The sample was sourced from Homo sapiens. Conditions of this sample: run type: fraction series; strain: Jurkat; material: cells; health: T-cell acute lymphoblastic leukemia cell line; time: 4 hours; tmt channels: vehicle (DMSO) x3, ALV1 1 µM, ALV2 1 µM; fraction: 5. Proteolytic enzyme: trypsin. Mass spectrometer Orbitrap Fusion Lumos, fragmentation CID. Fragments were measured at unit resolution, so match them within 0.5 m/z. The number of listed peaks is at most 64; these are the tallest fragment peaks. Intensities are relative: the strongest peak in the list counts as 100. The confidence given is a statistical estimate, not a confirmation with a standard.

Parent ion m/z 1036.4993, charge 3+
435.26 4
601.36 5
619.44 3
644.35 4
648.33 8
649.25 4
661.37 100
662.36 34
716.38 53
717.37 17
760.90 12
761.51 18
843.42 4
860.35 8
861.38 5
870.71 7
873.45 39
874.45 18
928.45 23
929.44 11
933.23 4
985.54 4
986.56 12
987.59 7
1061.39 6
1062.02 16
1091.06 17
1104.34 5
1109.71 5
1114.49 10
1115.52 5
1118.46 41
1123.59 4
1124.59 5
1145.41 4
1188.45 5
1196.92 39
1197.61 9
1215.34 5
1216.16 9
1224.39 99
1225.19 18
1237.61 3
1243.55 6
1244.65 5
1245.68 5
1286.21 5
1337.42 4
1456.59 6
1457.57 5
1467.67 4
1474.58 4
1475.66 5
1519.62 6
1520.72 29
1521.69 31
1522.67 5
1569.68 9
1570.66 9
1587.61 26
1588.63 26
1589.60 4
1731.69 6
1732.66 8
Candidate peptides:
1) [TMT6plex]-LEEDPDGEEGSSIPWNHLPDPEIFR, 0.99
Modifications: a TMT 6/10/11-plex tag on the N-terminus
Chemical formula: C135[13C]4H204N33[15N]O47
Calculated monoisotopic mass: 3106.4723 Da
Error: +1.2 ppm
Share of listed intensity explained: 77%
Species: Homo sapiens
Peak annotations: 435.26 = y3 +IFR, 661.37 = y5 +PE, 873.45 = y7 +PD, 986.56 = y8 +L, 1123.59 = y9 +H, 1237.61 = y10 +N, 619.44 = y10++, 1520.72 = y12 +PW, 760.90 = y12++, 933.23 = y16++, 1196.92 = y21++, 601.36 = b3 +[TMT6plex]-LEE, 716.38 = b4 +D, 928.45 = b6 +PD, 985.54 = b7 +G, 1114.49 = b8 +E, 1243.55 = b9 +E, 1474.58 = b12 +GSS, 1587.61 = b13 +I, 1061.39 = b17++, 1118.46 = b18++ +L, 1224.39 = b20++ +PD, 1467.67 = b24++, 644.35 = y5-NH3, 1456.59 = b12-H2O, 1569.68 = b13-H2O, 662.36 = y5 isotope, 717.37 = b4 isotope, 874.45 = y7 isotope, 929.44 = b6 isotope, 987.59 = y8 isotope, 1115.52 = b8 isotope, 1244.65 = b9 isotope, 1457.57 = b12-H2O isotope, 1521.69 = y12 isotope, 1588.63 = b13 isotope